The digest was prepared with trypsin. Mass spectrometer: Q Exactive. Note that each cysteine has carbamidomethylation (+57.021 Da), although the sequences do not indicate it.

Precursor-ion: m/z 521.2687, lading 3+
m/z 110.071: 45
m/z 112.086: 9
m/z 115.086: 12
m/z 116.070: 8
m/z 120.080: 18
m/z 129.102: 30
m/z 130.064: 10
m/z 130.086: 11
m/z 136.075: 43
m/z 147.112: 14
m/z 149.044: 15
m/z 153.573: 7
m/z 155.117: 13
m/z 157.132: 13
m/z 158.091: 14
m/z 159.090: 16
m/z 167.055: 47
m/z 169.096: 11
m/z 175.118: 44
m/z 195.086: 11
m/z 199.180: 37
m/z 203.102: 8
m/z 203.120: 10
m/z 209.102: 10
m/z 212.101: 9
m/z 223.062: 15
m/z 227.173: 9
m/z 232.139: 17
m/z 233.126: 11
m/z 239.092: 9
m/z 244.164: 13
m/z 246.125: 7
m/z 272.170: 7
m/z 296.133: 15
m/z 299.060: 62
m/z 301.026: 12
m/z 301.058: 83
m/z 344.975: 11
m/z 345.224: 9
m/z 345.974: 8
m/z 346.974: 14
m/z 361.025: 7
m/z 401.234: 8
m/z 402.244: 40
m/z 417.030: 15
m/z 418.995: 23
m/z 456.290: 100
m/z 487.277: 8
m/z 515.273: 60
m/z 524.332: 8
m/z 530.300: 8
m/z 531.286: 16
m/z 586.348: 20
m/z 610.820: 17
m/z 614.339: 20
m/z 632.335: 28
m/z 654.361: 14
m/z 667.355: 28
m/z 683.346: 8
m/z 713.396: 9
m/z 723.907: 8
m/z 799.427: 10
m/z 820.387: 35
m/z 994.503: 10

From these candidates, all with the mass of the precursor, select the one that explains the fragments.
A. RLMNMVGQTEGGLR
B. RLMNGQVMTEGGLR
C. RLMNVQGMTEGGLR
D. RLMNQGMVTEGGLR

Answer: C (RLMNVQGMTEGGLR). Matched fragment ions of the b and y series: 7 for A, 8 for B, 10 for C and 7 for D.

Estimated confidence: 0.99
Annotated peaks: b4 = 515.273 | y1 = 175.118 | y4 = 402.244 | y8 = 820.387 | y6 = 632.335 | a5 = 586.348 | b5 = 614.339 | y5 = 531.286 | y1-NH3 = 158.091 | b7 = 799.427 | Imm-R-NH3 = 112.086 | y3 = 345.224 | a4 = 487.277 | b3 = 401.234